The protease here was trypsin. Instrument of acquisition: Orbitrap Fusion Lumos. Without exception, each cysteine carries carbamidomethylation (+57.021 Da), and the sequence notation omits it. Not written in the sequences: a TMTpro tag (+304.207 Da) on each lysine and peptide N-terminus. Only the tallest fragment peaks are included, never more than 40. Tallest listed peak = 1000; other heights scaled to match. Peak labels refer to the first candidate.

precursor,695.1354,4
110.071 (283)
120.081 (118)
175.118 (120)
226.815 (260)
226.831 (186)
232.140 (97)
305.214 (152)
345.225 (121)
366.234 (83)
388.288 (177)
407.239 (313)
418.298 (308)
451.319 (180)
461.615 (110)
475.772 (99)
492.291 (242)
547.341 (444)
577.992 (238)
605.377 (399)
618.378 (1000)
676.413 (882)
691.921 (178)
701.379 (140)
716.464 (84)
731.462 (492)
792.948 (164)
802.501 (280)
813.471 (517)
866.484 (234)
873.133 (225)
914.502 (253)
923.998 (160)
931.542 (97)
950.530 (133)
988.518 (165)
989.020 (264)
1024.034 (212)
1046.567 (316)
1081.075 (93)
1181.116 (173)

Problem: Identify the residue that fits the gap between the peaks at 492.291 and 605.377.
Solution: The residue mass of leucine or isoleucine (L/I) is 113.084, which matches the gap of 113.086.

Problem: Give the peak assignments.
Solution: imm. H (110.071), imm. F (120.081), y1 (175.118), y2 (232.140), tag ion (305.214), y3 (345.225), y7(2+) (407.239), b1 (418.298), y9(3+) (461.615), y8(2+) (475.772), y4 (492.291), b2 (547.341), y12(3+) (577.992), y5 (605.377), b3 (618.378), y6 (676.413), y9(2+) (691.921), b13(3+) (701.379), b4 (731.462), y11(2+) (792.948), b5 (802.501), y7 (813.471), y12(2+) (866.484), b11(2+) (914.502), y13(2+) (923.998), b6 (931.542), y8 (950.530), y14(2+) (988.518), y14(2+) M+1 (989.020), y15(2+) (1024.034), b7 (1046.567)

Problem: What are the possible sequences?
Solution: IEALAEDFSDKHHALFLGR
Chance of being right: 99%